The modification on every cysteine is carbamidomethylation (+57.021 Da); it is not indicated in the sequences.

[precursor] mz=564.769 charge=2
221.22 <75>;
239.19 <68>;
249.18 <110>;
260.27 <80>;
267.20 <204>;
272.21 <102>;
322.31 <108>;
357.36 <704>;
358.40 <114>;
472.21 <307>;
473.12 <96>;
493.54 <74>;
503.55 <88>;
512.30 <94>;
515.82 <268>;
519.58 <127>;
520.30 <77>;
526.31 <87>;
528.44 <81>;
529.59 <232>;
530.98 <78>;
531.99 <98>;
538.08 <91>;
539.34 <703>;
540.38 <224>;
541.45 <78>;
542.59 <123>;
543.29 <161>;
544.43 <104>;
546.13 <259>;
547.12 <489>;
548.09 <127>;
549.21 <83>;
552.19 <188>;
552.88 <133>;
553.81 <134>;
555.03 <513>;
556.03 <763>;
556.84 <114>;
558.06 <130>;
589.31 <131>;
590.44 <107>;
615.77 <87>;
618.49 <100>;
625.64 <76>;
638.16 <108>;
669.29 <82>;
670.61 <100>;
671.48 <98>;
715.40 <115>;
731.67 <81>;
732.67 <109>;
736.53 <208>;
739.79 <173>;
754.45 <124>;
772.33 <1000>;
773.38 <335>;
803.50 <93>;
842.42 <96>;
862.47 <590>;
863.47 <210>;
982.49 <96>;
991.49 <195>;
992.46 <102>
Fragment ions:
| m/z | ion |
|---|---|
| 260.27 | y2 +LK |
| 357.36 | y3 +P |
| 472.21 | y4 +D |
| 715.40 | y6 +EN |
| 862.47 | y7 +F |
| 991.49 | y8 +E |
| 267.20 | b2 +HE |
| 543.29 | b4 +FE |
| 772.33 | b6 +ND |
| 982.49 | b8 +PL |
| 249.18 | b2-H2O |
| 239.19 | a2 |
| 556.03 | p-H2O(2+) |
| 473.12 | y4 M+1 |
| 773.38 | b6 M+1 |
| 863.47 | y7 M+1 |
| 992.46 | y8 M+1 |
Peptide: HEFENDPLK - secure
Modifications: none
Molecular formula: C50H73N13O17
Protein match: Heat shock 70 kDa protein 12A (CGI_10012117, K1P486)
Protein positions: 29-37
Protein's organism: Magallana gigas
Precursor neutral mass: 1127.523 Da

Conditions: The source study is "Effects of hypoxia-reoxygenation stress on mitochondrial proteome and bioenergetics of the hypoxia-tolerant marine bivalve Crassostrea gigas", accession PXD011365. The material is from Magallana gigas. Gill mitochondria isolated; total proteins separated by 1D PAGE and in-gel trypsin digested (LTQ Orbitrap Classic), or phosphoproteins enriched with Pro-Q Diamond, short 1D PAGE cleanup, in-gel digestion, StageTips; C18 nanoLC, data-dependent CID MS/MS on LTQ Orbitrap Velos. Experimental condition: material: gill mitochondria; extract: phosphoprotein-enriched mitochondrial proteins. The protease used was trypsin. MS2 resolution: low (0.5 m/z tolerance).